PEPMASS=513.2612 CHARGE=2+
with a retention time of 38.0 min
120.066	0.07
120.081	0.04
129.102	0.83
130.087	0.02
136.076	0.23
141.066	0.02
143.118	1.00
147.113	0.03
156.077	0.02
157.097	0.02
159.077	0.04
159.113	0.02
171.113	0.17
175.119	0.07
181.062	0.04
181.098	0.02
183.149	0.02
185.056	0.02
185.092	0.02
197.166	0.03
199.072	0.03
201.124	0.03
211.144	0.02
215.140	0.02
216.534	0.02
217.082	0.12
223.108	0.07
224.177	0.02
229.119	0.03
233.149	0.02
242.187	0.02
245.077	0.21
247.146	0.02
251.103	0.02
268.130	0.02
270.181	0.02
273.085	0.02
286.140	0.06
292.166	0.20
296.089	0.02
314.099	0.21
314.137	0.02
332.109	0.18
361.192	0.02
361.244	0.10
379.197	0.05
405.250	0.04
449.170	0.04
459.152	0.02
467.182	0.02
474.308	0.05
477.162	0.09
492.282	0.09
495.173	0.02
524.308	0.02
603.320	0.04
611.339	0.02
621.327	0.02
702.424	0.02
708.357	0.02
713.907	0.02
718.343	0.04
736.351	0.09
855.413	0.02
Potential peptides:
- GIDESYKIT, probability 90%
Mods: none
Chemical formula: C45H72N10O17
Matched intensity: 47%
Bonds covered: 7 of 8
Residues the ladder does not order: G1-I2
Marked peaks: 143.118 [a2]; 136.076 [imm. Y]; 314.099 [internal DES-18]; 332.109 [internal DES]; 171.113 [b2]; 361.244 [y3]; 492.282 [internal SYKI]; 120.066 [y1]; 286.140 [b3]; 379.197 [internal SYK]; 405.250 [internal YKI]; 233.149 [y2]; 495.173 [internal DESY]; 855.413 [y7]; 611.339 [y5]; 524.308 [y4]; 268.130 [b3-18]; 215.140 [y2-18]

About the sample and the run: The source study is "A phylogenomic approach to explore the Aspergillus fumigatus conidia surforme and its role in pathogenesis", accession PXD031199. Conditions of this sample: material: conidial surface peptides (trypsin shaving); medium: potato dextrose agar. The proteins were cleaved with trypsin. Recorded on Q Exactive HF.